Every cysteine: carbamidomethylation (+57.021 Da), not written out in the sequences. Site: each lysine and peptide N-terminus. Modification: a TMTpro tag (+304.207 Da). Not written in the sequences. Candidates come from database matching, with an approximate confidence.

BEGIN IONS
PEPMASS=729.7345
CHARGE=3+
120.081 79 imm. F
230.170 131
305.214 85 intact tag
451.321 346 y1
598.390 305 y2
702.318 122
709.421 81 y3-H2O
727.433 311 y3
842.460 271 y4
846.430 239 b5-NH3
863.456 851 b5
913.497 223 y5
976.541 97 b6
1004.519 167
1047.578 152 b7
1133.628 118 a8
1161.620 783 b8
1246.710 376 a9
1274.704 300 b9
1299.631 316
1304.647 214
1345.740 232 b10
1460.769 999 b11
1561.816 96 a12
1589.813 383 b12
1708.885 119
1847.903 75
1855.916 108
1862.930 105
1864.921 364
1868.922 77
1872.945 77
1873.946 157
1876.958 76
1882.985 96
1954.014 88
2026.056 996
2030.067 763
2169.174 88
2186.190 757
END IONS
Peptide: TGREDIANLADEFK 99%
Matched intensity: 56%; Backbone bonds with an ion: 9 of 13; Protein match: Aconitate hydratase, mitochondrial (ACO2, Q99798); Protein positions: 310-323; Precursor neutral mass: 2186.182 Da; Order taken from the database: T1-D5

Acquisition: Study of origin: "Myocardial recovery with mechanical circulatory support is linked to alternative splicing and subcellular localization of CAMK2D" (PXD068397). The sample under study is from Homo sapiens. Digestion protease: trypsin. The instrument was Q Exactive HF-X. The software merged each recognised isotope cluster into one peak at charge 1.